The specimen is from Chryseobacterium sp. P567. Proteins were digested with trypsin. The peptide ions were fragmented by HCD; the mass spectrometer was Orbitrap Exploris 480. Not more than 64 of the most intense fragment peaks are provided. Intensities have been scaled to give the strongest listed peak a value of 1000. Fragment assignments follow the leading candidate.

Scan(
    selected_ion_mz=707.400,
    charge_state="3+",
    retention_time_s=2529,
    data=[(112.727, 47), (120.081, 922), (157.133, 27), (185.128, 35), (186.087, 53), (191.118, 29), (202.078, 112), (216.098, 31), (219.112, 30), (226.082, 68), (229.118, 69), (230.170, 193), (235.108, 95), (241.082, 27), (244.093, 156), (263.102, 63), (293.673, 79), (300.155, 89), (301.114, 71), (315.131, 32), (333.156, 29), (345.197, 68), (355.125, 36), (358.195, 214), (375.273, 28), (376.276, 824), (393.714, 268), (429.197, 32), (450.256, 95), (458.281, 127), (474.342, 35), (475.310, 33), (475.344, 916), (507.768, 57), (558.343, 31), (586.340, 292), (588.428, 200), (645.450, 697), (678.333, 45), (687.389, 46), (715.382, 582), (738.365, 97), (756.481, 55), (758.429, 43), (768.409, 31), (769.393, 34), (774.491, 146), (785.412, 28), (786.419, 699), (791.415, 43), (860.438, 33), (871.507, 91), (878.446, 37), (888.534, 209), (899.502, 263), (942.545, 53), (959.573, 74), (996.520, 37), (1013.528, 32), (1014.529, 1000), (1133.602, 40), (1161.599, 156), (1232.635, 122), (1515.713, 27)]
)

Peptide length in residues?
15 residues long.

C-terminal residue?
K, lysine.

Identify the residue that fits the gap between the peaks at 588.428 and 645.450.
gap=57.022; residue=glycine (G); residue mass=57.021

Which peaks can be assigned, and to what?
120.081: imm F, 157.133: int(AL-CO), 185.128: int(AL), 186.087: int(AN), 191.118: int(FA-CO), 216.098: int(NE-CO), 219.112: int(FA), 226.082: int(NE-H2O), 229.118: int(LD), 230.170: whole tag, 235.108: int(DF-CO), 244.093: int(NE), 263.102: int(DF), 300.155: int(ALD), 301.114: int(NEG), 315.131: int(ANE), 333.156: int(FAN), 345.197: b1, 376.276: y1, 429.197: int(EALD), 458.281: b2, 475.344: y2, 558.343: a3, 586.340: b3, 588.428: y3, 645.450: y4, 687.389: a4, 715.382: b4, 756.481: y5-H2O, 758.429: a5, 768.409: b5-H2O, 769.393: b5-NH3, 774.491: y5, 786.419: b5, 871.507: y6-NH3, 888.534: y6, 899.502: b6, 942.545: y7-NH3, 959.573: y7, 996.520: b7-H2O, 1014.529: b7, 1133.602: a8, 1161.599: b8, 1232.635: b9, 1515.713: b12-NH3

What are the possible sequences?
{"[TMT6plex]-DLQEALDFANEGLVK[TMT6plex]": "90%"}

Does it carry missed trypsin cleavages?
Count: 0.

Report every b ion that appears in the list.
b1, b2, b3, b4, b5, b6, b7, b8 and b9.